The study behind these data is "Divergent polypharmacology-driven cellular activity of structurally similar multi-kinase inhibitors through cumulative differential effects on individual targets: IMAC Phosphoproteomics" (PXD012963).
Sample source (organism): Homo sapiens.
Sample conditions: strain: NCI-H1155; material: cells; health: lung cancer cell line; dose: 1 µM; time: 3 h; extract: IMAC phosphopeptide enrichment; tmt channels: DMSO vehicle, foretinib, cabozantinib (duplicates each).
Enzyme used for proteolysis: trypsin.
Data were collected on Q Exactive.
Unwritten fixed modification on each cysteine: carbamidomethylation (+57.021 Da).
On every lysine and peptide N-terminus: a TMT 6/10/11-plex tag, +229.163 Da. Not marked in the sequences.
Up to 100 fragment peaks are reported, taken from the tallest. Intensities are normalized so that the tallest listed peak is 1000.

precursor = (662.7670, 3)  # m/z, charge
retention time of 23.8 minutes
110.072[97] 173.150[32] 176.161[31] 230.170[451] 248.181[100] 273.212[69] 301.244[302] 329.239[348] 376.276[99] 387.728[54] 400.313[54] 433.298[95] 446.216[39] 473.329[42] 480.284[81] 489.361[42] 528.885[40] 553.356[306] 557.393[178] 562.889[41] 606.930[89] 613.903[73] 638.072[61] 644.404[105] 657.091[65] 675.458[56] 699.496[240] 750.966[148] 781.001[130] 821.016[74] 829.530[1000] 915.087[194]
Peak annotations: y(1) +K (376.276); y(2) +L (489.361); y(4) +PL (699.496); y(5)++ +K (528.885); y(6)++ +G (557.393); y(7)++ +V (606.930); y(8)++ +H (675.458); y(10)++ +PN (781.001); y(11)++ +P (829.530); y(11)+++ (553.356); b(1) +V (329.239); b(5)++ (387.728); b(8)++ +VGK (644.404); y(11)-NH3++ (821.016); a(1) (301.244); parent-NH3+++ (657.091); int. PPNH (446.216); H immonium (110.072); whole tag (230.170)
Peptide call: VPPNHVGKPLLK, probability 0.99
Modifications: only the fixed ones
Calculated mass: 1985.2758 Da
Mass error: +1.7 ppm
Source protein: Protein FAM98A (FAM98A, Q8NCA5)
Residues: 182-193
Organism: Homo sapiens